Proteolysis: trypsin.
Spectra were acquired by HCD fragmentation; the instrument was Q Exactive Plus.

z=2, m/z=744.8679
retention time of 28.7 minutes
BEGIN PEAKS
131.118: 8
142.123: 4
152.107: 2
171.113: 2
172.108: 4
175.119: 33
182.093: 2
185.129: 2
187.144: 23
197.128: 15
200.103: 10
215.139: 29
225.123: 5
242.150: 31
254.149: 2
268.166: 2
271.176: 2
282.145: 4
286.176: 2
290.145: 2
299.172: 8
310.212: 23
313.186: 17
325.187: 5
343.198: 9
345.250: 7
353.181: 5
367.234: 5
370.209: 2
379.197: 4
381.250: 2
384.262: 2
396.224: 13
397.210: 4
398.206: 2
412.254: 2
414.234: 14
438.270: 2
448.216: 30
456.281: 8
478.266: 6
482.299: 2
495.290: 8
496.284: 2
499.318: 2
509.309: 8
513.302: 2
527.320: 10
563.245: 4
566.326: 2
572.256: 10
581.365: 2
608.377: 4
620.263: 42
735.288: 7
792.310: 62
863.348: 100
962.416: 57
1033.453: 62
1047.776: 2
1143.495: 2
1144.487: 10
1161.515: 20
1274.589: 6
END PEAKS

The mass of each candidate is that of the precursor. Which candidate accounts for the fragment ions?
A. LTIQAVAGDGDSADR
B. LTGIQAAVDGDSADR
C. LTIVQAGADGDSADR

Answer: A (LTIQAVAGDGDSADR). Matching the b and y ions to the spectrum gives 15 for A, 9 for B and 10 for C.

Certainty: 99%
Annotated peaks: 171.113 internal-AV, 172.108 internal-QA-CO, 175.119 y1, 187.144 a2, 197.128 b2-H2O, 200.103 internal-QA, 215.139 b2, 242.150 internal-IQ, 290.145 y2, 299.172 internal-QAV, 310.212 b3-H2O, 313.186 internal-IQA, 325.187 internal-TIQ-H2O, 343.198 internal-TIQ, 370.209 internal-QAVA, 412.254 internal-IQAV, 414.234 internal-TIQA, 438.270 b4-H2O, 448.216 y4, 456.281 b4, 509.309 b5-H2O, 527.320 b5, 563.245 y5, 572.256 y12-H2O++, 608.377 b6-H2O, 620.263 y6, 735.288 y7, 792.310 y8, 863.348 y9, 962.416 y10, 1033.453 y11, 1143.495 y12-H2O, 1144.487 y12-NH3, 1161.515 y12, 1274.589 y13